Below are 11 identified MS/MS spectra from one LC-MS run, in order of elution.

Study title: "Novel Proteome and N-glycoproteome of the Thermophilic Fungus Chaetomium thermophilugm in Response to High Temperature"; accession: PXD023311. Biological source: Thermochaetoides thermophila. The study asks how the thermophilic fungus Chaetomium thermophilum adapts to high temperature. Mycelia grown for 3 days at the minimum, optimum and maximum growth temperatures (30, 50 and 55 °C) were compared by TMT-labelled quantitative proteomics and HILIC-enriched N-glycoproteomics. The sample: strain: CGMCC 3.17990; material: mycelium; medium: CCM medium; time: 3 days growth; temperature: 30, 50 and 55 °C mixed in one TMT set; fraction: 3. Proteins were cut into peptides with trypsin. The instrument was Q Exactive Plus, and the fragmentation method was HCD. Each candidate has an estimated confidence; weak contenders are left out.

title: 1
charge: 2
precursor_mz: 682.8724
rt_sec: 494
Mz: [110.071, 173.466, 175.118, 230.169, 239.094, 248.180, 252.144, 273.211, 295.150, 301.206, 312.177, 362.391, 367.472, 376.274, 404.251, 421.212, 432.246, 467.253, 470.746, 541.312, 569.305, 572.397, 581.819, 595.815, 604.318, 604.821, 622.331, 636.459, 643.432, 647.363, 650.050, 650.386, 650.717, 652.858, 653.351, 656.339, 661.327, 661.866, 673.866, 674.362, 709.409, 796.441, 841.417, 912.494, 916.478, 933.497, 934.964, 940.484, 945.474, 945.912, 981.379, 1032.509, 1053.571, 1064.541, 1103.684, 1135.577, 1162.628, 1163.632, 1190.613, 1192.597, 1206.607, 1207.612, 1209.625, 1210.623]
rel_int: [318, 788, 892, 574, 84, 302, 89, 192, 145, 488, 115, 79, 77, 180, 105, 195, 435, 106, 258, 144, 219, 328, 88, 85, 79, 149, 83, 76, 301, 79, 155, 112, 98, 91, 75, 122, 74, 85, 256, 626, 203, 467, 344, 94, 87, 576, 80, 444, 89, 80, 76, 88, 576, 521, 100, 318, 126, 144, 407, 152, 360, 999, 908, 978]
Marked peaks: 110.07 -> Imm-H, 175.12 -> y1, 230.17 -> intact tag, 273.21 -> a1, 295.15 -> y2-NH3, 301.21 -> b1, 312.18 -> y2, 404.25 -> a2, 421.21 -> b6++, 432.25 -> b2, 467.25 -> y8++, 470.75 -> b7++, 541.31 -> a3, 569.31 -> b3, 595.82 -> b9++, 656.34 -> b4, 673.87 -> precursor-H2O++, 674.36 -> precursor-NH3++, 709.41 -> y6, 796.44 -> y7, 841.42 -> b6, 912.49 -> a7, 916.48 -> y8-NH3, 933.50 -> y8, 940.48 -> b7, 1053.57 -> b8, 1064.54 -> y9
Proposed peptide: (+229.16)-AMHSANVLHR - high, 99%
Molecular formula: C55[13C]4H98N19[15N]O15S
Stretches of unproven order: A5-N6

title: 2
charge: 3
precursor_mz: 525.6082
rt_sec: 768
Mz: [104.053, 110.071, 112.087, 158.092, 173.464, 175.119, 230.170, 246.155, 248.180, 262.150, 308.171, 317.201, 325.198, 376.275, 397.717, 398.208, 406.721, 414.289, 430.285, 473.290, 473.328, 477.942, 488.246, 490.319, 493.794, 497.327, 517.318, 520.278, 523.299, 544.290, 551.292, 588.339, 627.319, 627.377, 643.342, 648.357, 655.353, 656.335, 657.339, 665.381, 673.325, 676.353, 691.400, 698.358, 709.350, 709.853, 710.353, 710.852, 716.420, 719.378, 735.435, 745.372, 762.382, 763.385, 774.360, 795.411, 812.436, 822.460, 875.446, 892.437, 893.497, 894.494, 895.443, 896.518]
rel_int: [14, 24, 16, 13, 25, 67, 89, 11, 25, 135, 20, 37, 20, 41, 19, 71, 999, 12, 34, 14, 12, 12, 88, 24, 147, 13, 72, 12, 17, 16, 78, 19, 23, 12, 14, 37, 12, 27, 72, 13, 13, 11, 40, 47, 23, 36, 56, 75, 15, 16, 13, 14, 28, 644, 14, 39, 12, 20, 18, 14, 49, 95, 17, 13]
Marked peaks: 104.05 -> Imm-M, 112.09 -> Imm-R-NH3, 158.09 -> y1-NH3, 175.12 -> y1, 230.17 -> intact tag, 262.15 -> y2, 317.20 -> b1, 325.20 -> PAR internal, 397.72 -> y7-H2O++, 398.21 -> y7-NH3++, 406.72 -> y7++, 430.29 -> b2, 488.25 -> y4, 517.32 -> b3, 544.29 -> b8++, 551.29 -> PARPE internal, 627.32 -> y5-NH3, 648.36 -> b4, 657.34 -> b10++, 698.36 -> y6-NH3, 745.37 -> b5-H2O, 763.39 -> b5, 795.41 -> y7-NH3, 812.44 -> y7
Proposed peptide: (+229.16)-SLSMDPARPESR - high, 99%
Molecular formula: C62[13C]4H112N19[15N]O22S
Stretches of unproven order: P6-R8, P9-E10

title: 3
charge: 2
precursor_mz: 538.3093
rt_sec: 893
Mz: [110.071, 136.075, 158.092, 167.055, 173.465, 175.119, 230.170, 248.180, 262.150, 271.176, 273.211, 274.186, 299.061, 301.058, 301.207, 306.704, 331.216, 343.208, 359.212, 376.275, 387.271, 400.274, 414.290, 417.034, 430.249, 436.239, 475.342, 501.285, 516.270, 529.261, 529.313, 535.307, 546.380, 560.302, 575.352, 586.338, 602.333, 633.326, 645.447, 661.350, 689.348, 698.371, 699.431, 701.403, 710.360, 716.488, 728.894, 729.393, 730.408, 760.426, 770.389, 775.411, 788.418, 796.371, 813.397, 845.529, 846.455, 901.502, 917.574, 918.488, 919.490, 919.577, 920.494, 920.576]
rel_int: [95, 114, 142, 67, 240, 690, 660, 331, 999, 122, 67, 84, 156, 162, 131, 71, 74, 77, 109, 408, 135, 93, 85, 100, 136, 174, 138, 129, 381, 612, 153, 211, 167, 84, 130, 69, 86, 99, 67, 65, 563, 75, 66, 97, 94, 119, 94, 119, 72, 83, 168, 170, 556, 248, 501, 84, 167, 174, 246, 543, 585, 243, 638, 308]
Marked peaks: 158.09 -> y1-NH3, 175.12 -> y1, 230.17 -> intact tag, 271.18 -> y2-NH3, 273.21 -> a1, 301.21 -> b1, 387.27 -> y3, 400.27 -> b2, 560.30 -> b3, 661.35 -> a4, 689.35 -> b4, 760.43 -> a5, 775.41 -> y6, 788.42 -> b5, 901.50 -> b6
Proposed peptide: (+229.16)-AVC(+57.02)EVIR - high, 99%
Molecular formula: C43[13C]4H83N12[15N]O13S
Stretches of unproven order: none

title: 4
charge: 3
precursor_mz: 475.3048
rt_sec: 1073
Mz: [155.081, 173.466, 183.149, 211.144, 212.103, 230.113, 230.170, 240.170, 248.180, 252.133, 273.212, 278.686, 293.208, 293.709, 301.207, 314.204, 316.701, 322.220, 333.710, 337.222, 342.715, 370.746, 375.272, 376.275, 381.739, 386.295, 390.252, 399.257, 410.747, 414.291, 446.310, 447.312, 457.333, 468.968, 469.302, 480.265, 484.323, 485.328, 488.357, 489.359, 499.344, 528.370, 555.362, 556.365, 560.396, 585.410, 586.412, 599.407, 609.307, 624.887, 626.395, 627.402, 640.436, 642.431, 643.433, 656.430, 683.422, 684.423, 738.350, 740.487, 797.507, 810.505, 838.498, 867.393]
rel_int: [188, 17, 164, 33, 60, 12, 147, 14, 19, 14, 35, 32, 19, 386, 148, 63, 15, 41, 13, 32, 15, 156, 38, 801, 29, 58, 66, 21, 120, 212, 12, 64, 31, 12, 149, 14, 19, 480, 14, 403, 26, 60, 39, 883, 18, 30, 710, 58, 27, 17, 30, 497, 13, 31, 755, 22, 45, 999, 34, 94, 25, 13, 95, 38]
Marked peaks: 155.08 -> GP internal, 183.15 -> PI-CO internal, 211.14 -> PI internal, 212.10 -> GPG internal, 230.17 -> intact tag, 252.13 -> PGP internal, 273.21 -> a1, 293.71 -> y3++, 301.21 -> b1, 322.22 -> y4++, 370.75 -> y5++, 376.28 -> y1, 386.30 -> a2, 399.26 -> y6++, 414.29 -> b2, 457.33 -> a3, 469.30 -> precursor-H2O+++, 485.33 -> b3, 489.36 -> y2, 528.37 -> a4, 556.37 -> b4, 586.41 -> y3, 599.41 -> a5, 627.40 -> b5, 643.43 -> y4, 656.43 -> a6, 684.42 -> b6, 740.49 -> y5, 797.51 -> y6, 810.51 -> a8, 838.50 -> b8
Proposed peptide: (+229.16)-AIAAAGPGPIK(+229.16) - high, 99%
Molecular formula: C60[13C]8H116N14[15N]2O16
Stretches of unproven order: none
Probable second peptide in the scan: (+229.16)-SYEEELAK(+229.16) (3+), giving 447.31 -> y2, 480.27 -> b2, 560.40 -> y3, 609.31 -> b3, 738.35 -> b4, 867.39 -> b5

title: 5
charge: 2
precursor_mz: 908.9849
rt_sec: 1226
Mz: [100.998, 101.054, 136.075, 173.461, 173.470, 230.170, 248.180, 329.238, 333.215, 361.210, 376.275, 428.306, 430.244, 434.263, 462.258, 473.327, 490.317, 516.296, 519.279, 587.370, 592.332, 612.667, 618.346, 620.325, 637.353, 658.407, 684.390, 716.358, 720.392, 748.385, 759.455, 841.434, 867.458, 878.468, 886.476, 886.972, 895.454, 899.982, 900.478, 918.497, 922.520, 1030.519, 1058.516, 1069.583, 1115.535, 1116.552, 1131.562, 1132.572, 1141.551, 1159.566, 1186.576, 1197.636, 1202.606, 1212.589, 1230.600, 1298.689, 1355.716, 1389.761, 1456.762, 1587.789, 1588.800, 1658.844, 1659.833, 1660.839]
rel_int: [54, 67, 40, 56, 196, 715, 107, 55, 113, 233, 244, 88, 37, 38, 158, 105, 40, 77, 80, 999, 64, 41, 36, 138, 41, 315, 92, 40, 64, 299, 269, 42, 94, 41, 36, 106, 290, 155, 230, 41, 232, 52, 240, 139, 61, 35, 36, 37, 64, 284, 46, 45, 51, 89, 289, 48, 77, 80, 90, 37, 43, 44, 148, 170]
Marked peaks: 136.08 -> Imm-Y, 230.17 -> intact tag, 333.22 -> a1, 361.21 -> b1, 376.28 -> y1, 434.26 -> a2, 462.26 -> b2, 490.32 -> y2, 519.28 -> b3, 587.37 -> y3, 592.33 -> a4, 620.33 -> b4, 658.41 -> y4, 720.39 -> a5, 748.39 -> b5, 759.46 -> y5, 867.46 -> a6, 895.45 -> b6, 899.98 -> precursor-H2O++, 900.48 -> precursor-NH3++, 922.52 -> y6, 1030.52 -> a7, 1058.52 -> b7, 1069.58 -> y7, 1131.56 -> a8, 1132.57 -> a8 M+1, 1141.55 -> b8-H2O, 1159.57 -> b8, 1197.64 -> y8, 1202.61 -> a9, 1212.59 -> b9-H2O, 1230.60 -> b9, 1298.69 -> y9, 1355.72 -> y10, 1456.76 -> y11
Proposed peptide: (+229.16)-MTGTQFYTAPNK(+229.16) - high, 99%
Molecular formula: C76[13C]8H131N17[15N]2O23S
Stretches of unproven order: none

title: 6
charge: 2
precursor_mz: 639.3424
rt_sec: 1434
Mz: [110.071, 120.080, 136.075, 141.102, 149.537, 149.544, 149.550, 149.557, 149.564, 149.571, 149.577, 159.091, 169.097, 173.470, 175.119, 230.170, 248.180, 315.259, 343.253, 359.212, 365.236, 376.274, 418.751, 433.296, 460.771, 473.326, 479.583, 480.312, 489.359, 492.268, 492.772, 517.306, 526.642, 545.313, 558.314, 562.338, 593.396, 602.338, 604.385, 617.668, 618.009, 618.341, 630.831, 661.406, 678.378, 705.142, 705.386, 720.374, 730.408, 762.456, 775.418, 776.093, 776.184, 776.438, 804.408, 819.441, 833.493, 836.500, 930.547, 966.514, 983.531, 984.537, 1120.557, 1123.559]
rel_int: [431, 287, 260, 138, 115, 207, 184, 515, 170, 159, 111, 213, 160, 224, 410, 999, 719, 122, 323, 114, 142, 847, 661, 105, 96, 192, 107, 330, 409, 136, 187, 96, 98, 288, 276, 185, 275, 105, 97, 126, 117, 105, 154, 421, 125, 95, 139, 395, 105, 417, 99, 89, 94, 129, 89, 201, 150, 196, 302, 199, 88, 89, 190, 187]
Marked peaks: 110.07 -> Imm-H, 120.08 -> Imm-F, 175.12 -> y1, 230.17 -> intact tag, 359.21 -> b1, 558.31 -> y4, 630.83 -> precursor-NH3++, 720.37 -> b4, 819.44 -> b5, 966.51 -> b6
Proposed peptide: (+229.16)-EVFDVFHR - high, 98%
Molecular formula: C57[13C]4H89N14[15N]O15
Stretches of unproven order: V2-D4

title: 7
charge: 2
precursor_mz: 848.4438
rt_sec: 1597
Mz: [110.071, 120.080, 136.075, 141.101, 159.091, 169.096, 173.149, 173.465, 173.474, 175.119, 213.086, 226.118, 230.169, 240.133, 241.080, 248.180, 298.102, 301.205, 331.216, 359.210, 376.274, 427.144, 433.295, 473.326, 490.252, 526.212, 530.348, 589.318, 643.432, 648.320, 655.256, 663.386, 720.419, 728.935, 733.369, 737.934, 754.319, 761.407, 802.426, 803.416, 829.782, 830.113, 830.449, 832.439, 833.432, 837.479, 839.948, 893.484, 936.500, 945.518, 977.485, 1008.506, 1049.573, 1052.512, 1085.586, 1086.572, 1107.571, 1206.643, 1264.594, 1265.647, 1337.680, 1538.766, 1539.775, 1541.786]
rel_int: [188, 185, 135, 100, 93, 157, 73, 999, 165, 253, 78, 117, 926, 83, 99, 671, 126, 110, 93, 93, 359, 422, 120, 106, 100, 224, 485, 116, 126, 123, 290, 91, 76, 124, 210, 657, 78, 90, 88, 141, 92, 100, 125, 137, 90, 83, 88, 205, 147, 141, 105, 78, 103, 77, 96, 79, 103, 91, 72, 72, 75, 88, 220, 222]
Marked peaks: 120.08 -> Imm-F, 175.12 -> y1, 230.17 -> intact tag, 331.22 -> a1, 359.21 -> b1, 490.25 -> b2, 589.32 -> b3, 803.42 -> b5, 893.48 -> y8, 1008.51 -> y9, 1086.57 -> b8-H2O, 1107.57 -> y10, 1206.64 -> y11, 1337.68 -> y12
Proposed peptide: (+229.16)-EMVVDSTLQFAAR - fairly high, 90%
Molecular formula: C71[13C]4H123N18[15N]O23S
Stretches of unproven order: S6-A12

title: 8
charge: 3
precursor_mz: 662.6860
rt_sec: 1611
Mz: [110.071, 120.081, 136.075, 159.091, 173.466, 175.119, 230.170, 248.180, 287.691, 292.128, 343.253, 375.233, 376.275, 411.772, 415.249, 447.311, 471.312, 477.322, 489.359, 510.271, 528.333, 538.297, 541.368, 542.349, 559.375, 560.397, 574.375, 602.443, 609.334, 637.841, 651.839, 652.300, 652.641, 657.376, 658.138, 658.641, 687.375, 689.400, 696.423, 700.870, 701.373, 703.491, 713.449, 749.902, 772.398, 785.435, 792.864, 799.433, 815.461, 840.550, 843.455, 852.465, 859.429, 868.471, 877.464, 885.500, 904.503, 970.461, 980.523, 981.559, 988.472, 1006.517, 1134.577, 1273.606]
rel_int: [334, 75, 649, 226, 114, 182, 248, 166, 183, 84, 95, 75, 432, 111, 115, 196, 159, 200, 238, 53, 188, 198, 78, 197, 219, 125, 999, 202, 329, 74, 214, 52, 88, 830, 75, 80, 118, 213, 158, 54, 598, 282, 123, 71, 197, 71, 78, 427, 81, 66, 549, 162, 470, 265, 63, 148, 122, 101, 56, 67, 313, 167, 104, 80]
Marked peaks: 136.08 -> Imm-Y, 159.09 -> Imm-W, 230.17 -> intact tag, 287.69 -> y3++, 376.28 -> y1, 415.25 -> b2, 477.32 -> y2, 528.33 -> b3, 574.38 -> y3, 657.38 -> b4, 689.40 -> y4, 815.46 -> a5, 843.46 -> b5, 852.47 -> y5, 980.52 -> y6, 1006.52 -> b6, 1134.58 -> b7
Proposed peptide: (+229.16)-NAIEWYQYDPTK(+229.16) - fairly high, 90%
Molecular formula: C87[13C]8H138N18[15N]2O26
Stretches of unproven order: N1-A2

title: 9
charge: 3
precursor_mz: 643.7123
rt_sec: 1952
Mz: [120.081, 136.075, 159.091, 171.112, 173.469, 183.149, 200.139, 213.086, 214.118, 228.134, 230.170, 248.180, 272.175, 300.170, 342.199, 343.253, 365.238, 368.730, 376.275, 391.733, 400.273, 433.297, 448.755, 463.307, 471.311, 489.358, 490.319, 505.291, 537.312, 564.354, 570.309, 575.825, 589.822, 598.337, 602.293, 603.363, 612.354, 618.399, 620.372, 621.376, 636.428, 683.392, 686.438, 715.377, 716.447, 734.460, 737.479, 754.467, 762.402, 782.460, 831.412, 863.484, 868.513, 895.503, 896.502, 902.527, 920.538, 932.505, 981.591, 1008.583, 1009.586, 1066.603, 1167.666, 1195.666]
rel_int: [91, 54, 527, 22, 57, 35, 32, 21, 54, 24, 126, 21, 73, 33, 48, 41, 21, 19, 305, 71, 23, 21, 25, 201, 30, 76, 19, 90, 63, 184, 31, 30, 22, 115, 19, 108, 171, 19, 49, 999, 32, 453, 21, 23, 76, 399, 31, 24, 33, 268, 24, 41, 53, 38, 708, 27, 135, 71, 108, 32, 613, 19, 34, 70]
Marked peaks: 159.09 -> Imm-W, 171.11 -> AV internal, 200.14 -> NL-CO internal, 213.09 -> PD internal, 214.12 -> VN internal, 228.13 -> NL internal, 230.17 -> intact tag, 272.18 -> LW-CO internal, 300.17 -> LW internal, 343.25 -> b1, 376.28 -> y1, 400.27 -> b2, 463.31 -> y2, 564.35 -> y3, 603.36 -> y4-H2O, 612.35 -> b4, 621.38 -> y4, 683.39 -> b5, 716.45 -> y5-H2O, 734.46 -> y5, 754.47 -> a6, 782.46 -> b6, 868.51 -> a7, 896.50 -> b7, 902.53 -> y6-H2O, 920.54 -> y6, 981.59 -> a8, 1009.59 -> b8, 1167.67 -> a9, 1195.67 -> b9
Proposed peptide: (+229.16)-LGPDAVNLWIGTSK(+229.16) - high, 99%
Molecular formula: C83[13C]8H147N19[15N]2O24
Stretches of unproven order: P3-D4

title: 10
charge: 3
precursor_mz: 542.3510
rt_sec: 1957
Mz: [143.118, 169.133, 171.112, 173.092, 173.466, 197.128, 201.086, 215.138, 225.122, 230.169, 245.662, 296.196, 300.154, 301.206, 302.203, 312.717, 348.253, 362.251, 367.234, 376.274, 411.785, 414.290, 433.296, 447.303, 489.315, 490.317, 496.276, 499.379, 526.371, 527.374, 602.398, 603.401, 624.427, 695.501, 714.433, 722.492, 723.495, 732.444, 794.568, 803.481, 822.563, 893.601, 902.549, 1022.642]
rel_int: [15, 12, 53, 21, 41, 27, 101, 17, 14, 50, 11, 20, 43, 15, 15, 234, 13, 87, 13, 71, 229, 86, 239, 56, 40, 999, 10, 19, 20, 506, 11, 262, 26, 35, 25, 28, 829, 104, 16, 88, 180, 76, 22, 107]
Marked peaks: 143.12 -> VA-CO internal, 169.13 -> PV-CO internal, 171.11 -> VA internal, 173.09 -> AE-CO internal, 197.13 -> PV internal, 201.09 -> AE internal, 230.17 -> intact tag, 245.66 -> y3++, 296.20 -> PVV internal, 300.15 -> VAE internal, 301.21 -> b1, 302.20 -> y4++, 367.23 -> PVVA internal, 376.27 -> y1, 414.29 -> b2, 433.30 -> y2, 490.32 -> y3, 496.28 -> PVVAE internal, 499.38 -> a3, 527.37 -> b3, 603.40 -> y4, 624.43 -> b4, 695.50 -> a5, 714.43 -> y5-H2O, 723.50 -> b5, 732.44 -> y5, 794.57 -> a6, 803.48 -> y6, 822.56 -> b6, 893.60 -> b7, 902.55 -> y7, 1022.64 -> b8
Proposed peptide: (+229.16)-ALIPVVAELGGK(+229.16) - high, 99%
Molecular formula: C70[13C]8H135N15[15N]2O19
Stretches of unproven order: none

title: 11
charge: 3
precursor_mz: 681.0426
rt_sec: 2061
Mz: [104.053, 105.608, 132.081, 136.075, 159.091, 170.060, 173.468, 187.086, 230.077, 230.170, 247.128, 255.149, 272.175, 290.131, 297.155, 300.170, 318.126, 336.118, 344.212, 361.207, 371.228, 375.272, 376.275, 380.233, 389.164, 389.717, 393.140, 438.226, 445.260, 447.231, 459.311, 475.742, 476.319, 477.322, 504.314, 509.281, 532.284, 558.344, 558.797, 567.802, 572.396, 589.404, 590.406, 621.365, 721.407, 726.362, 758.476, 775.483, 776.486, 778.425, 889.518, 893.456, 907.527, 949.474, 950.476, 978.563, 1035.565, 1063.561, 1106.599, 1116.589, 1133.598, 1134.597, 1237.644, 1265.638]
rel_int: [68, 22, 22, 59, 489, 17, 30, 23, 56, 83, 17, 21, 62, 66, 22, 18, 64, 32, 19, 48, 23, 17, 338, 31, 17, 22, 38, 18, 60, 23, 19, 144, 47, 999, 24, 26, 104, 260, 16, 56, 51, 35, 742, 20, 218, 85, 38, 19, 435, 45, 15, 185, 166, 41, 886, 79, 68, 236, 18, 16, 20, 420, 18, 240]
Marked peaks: 104.05 -> Imm-M, 136.08 -> Imm-Y, 159.09 -> Imm-W, 230.08 -> GDG internal, 230.17 -> intact tag, 272.18 -> WL-CO internal, 290.13 -> MW-CO internal, 300.17 -> WL internal, 318.13 -> MW internal, 336.12 -> YGD internal, 344.21 -> b1, 376.28 -> y1, 380.23 -> y4-NH3++, 389.16 -> AMW internal, 393.14 -> YGDG internal, 445.26 -> b2, 459.31 -> y2-H2O, 477.32 -> y2, 558.34 -> b3, 572.40 -> y3-H2O, 590.41 -> y3, 721.41 -> b4, 758.48 -> y4-H2O, 776.49 -> y4, 778.43 -> b5, 889.52 -> y5-H2O, 893.46 -> b6, 907.53 -> y5, 950.48 -> b7, 978.56 -> y6, 1035.57 -> a8, 1063.56 -> b8, 1106.60 -> a9, 1116.59 -> b9-H2O, 1134.60 -> b9, 1237.64 -> a10, 1265.64 -> b10
Proposed peptide: (+229.16)-NTLYGDGLAMWLTK(+229.16) - high, 99%
Molecular formula: C88[13C]8H151N19[15N]2O25S
Stretches of unproven order: none